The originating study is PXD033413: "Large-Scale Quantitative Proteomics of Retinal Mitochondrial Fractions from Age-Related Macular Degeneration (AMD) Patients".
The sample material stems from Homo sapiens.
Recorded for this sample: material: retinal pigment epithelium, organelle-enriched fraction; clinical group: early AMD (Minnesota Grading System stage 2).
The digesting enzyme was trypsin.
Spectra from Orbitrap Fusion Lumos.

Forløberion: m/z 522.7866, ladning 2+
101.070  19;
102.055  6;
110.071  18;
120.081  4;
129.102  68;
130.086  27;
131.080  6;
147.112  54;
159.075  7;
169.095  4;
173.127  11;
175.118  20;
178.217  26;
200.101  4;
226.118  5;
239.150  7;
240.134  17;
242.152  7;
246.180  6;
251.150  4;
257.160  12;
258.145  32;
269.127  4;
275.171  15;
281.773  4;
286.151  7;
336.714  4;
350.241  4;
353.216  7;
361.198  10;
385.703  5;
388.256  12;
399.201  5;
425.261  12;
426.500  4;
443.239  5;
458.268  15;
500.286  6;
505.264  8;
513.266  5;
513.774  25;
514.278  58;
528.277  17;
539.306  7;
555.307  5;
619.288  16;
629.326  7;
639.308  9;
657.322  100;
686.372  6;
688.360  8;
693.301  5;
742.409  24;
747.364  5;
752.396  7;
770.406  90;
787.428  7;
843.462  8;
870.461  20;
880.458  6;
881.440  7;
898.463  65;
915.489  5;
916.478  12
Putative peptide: KELSPGSAQK - 90% or ERELELQK - 10%
More than one sequence is compatible with the scan.
Monoisotopic mass: 1043.5611 Da
Bonds covered: 6 of 9
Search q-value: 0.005
Precursor neutral mass: 1043.559 Da
Peptide ends: one end was not made by the enzyme
Order taken from the database: L3-S4, G6-A8
Peak annotations for the leading candidate: 101.070 = Q immonium, 102.055 = E immonium, 129.102 = y1-H2O, 130.086 = y1-NH3, 131.080 = int. SA-CO, 147.112 = y1, 159.075 = int. SA, 200.101 = int. AQ, 240.134 = b2-H2O, 257.160 = y2-H2O, 258.145 = b2, 275.171 = y2, 353.216 = b3-H2O, 385.703 = b8 2+, 458.268 = b4, 513.774 = p-H2O 2+, 514.278 = p-NH3 2+, 555.307 = b5, 657.322 = y7-NH3, 742.409 = a8, 752.396 = b8-H2O, 770.406 = b8, 787.428 = y8, 870.461 = a9, 880.458 = b9-H2O, 881.440 = b9-NH3, 898.463 = b9, 916.478 = y9